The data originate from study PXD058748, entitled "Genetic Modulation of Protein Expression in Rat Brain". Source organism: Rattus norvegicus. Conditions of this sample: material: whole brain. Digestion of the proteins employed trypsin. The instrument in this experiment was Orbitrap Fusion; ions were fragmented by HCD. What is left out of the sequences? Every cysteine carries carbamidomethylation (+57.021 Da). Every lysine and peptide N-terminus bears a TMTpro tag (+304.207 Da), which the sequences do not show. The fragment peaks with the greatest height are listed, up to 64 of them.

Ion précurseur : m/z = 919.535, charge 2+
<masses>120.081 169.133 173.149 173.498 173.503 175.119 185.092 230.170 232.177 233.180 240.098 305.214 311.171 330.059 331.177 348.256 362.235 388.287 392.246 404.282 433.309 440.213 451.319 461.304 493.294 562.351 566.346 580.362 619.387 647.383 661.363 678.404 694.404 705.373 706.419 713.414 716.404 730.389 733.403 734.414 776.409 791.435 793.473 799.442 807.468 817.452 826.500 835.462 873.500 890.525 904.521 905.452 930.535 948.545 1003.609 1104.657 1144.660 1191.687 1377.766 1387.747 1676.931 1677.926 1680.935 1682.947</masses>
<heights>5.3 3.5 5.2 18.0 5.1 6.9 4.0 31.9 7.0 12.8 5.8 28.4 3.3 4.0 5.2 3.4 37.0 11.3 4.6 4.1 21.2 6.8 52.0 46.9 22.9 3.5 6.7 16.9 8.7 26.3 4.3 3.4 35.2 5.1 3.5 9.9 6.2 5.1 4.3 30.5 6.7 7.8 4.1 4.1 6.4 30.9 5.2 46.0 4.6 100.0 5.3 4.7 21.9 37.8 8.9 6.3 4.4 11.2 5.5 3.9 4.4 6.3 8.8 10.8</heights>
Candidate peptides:
1) GVWSTLPVNEK (99%)
Matched intensity: 70%
Backbone bonds with an ion: 10 of 10
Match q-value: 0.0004
Measured neutral mass: 1837.055 Da
Residues the ladder does not order: none
Identified fragments: 305.21 intact tag, 311.17 internal-PVN, 362.24 b1, 433.31 a2, 440.21 internal-PVNE, 451.32 y1, 461.30 b2, 562.35 y2-H2O, 580.36 y2, 619.39 a3, 647.38 b3, 694.40 y3, 706.42 a4, 716.40 b4-H2O, 734.41 b4, 793.47 y4, 807.47 a5, 817.45 b5-H2O, 835.46 b5, 873.50 y5-NH3, 890.53 y5, 930.54 b6-H2O, 948.55 b6, 1003.61 y6, 1104.66 y7, 1144.66 b8, 1191.69 y8, 1377.77 y9, 1387.75 b10